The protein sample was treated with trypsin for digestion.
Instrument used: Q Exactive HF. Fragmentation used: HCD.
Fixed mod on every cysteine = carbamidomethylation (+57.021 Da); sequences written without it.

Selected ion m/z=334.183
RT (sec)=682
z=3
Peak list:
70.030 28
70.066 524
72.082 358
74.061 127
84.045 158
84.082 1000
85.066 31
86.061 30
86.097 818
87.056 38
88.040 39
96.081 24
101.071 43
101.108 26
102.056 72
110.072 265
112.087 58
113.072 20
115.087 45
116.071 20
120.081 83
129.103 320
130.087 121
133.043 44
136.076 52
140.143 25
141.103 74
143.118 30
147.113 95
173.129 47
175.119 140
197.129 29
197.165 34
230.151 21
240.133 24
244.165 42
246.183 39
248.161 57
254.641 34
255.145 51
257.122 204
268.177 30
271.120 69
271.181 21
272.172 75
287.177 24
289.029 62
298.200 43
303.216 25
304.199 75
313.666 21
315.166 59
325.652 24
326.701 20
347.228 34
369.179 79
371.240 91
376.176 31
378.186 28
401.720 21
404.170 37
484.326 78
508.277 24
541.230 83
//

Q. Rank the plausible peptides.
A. RSCHITVK
P(correct): 95%

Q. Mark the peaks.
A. 72.082 immonium V, 74.061 y1++, 84.082 immonium K-NH3, 86.097 immonium L/I, 101.108 immonium K, 110.072 immonium H, 112.087 immonium R-NH3, 129.103 y1-H2O, 130.087 y1-NH3, 133.043 immonium C(cam), 147.113 y1, 246.183 y2, 271.120 b4++, 347.228 y3, 369.179 b6-H2O++, 376.176 a3, 378.186 b6++, 404.170 b3, 541.230 b4

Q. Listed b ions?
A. b3, b4 and b6.